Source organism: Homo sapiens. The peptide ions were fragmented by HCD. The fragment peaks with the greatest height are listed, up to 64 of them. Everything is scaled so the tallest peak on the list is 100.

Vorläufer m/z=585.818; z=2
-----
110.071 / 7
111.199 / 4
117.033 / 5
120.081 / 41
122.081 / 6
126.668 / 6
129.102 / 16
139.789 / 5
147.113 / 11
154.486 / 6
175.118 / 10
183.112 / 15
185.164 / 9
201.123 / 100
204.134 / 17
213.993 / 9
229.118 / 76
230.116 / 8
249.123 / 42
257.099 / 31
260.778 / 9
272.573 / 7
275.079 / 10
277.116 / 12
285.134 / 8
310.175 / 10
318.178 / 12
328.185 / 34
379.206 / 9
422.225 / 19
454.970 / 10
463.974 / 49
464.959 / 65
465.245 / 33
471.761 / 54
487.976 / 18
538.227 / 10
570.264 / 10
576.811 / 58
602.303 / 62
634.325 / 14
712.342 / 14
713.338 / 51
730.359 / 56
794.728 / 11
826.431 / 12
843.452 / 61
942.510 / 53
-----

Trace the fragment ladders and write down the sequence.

The precursor ion (m/z 585.818, charge 2+) has a neutral mass of 1169.621 Da.

Beginning at water plus a proton (19.018), read the y ions from the C-terminus:
y1 147.113: +128.095 = K
y2 204.134: +57.021 = G
y3 318.178: +114.044 = N
y4 465.245: +147.067 = F
y5 602.303: +137.058 = H
y6 730.359: +128.056 = Q
y7 843.452: +113.093 = L/I
y8 942.510: +99.058 = V
Intact peptide (MH+) less the final y ion: 228.12 = a gap that fits D + L/I, or E + V (order open)

Stepping through the b ions from the N-terminus, beginning from a proton (1.007):
b2 229.118: +228.111 = a gap that fits D + L/I, or E + V, or M + P (order open)
b3 328.185: +99.067 = V

Result: <gap 228.111>VLQHFNGK, incomplete where a mass is shown. Read L as L or I.

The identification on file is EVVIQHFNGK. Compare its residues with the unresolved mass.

EV accounts for the 228.111 gap (calc. 228.111).
Peptide mass: 1169.619 Da (calculated).

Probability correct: 99%
Annotation:
a2 201.123
b2 229.118
y5 602.303
y7 843.452
precursor-18(2+) 576.811
y6 730.359
y8(2+) 471.761
y8 942.510
y6-17 713.338
imm. F 120.081
b3 328.185
y4 465.245
y7(2+) 422.225
y2 204.134
y1-18 129.102
y3 318.178
y1 147.113
b3-18 310.175
internal IQH 379.206
internal HF 285.134
imm. H 110.071